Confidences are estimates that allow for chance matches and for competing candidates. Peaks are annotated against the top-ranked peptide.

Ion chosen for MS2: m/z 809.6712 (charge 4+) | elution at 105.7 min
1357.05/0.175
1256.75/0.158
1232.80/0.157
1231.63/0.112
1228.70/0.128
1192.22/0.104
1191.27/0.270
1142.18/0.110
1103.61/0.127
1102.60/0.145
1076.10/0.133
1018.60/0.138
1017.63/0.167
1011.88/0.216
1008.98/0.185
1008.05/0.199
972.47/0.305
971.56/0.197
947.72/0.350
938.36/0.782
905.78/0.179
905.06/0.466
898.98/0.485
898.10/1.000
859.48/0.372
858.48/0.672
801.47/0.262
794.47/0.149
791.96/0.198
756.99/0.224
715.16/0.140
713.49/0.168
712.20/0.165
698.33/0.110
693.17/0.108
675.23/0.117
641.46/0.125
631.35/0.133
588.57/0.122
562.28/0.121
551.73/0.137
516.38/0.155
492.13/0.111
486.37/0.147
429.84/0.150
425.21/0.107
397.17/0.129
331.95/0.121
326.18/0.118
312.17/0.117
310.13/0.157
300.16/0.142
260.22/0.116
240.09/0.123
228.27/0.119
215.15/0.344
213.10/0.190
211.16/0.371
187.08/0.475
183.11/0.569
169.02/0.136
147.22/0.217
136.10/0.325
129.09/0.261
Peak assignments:
129.09 → y1-H2O
136.10 → imm Y
147.22 → y1
187.08 → a2
215.15 → b2
260.22 → y2
312.17 → b3
425.21 → b4
429.84 → y8^2
486.37 → y9^2
516.38 → y4
631.35 → y5
791.96 → y14^2
794.47 → y21^3
801.47 → y7
858.48 → y8
859.48 → y8 M+1
898.10 → y16^2
905.06 → y24^3
947.72 → y17^2
971.56 → y9
1008.05 → y27^3
1011.88 → y18^2
1076.10 → y19^2
1102.60 → y10
1103.61 → y10 M+1
1191.27 → y21^2
1231.63 → y11
1256.75 → y22^2
1357.05 → y24^2
Sequence: VDPLVSLMMVEKVPDSTYEMIGGLDKQIK
Certainty: very strong, 99%
Modified residues: none
Calculated monoisotopic mass: 3234.6590 Da
Order not shown by the fragments: V1-D2, S6-L7, M9-V10, P14-D15, S16-Y18, G23-L24, K26-Q27

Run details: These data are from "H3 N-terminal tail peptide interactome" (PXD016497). The sample was prepared from Xenopus laevis. Sample details: material: egg extract; extract: biotinylated H3.3 N-terminal tail peptide pull-down, streptavidin beads. Enzyme used for proteolysis: trypsin. Instrument: Orbitrap Fusion; fragmentation: HCD. The fragment scans are low resolution (about ±0.5 m/z).